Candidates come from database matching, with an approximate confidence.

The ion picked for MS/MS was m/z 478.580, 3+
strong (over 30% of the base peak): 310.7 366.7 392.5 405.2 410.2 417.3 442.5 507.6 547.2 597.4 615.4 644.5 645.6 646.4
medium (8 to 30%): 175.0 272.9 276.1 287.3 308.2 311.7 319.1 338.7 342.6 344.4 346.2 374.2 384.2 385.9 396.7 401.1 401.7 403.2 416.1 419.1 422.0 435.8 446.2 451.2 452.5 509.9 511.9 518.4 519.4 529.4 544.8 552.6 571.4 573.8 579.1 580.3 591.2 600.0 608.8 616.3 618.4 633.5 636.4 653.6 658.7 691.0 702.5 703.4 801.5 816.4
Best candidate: KSHH(cam)ANSPTAGAAK [0.40]; else (cam)-KSHHANSPTAGAAK [0.20]; else KSH(cam)HANSPTAGAAK [0.05]
Too few site-determining ions to place the modification firmly.
Neutral mass: 1432.718 Da
Assigned peaks, assuming the first:
- y7(2+), 308.2
- y4, 346.2
- b6(2+), 366.7
- b7(2+), 410.2
- y5, 417.3
- y6, 518.4
- b10(2+), 544.8
- b4, 547.2
- b12(2+), 608.8
- y7, 615.4
- y7 isotope, 616.3
- b5, 618.4
- b13(2+), 644.5
- y13(2+), 653.6
- y8, 702.5
- y9, 816.4

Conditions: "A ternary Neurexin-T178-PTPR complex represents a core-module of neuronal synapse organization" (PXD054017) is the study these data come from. Organisms in this study: Mus musculus and Rattus norvegicus. Sample details: material: brain membrane fraction; treatment: affinity purification with anti-NRX1A; method: Orbitrap Elite, CID top10. Proteolysis was carried out with trypsin. Fragment tolerance: 0.5 m/z.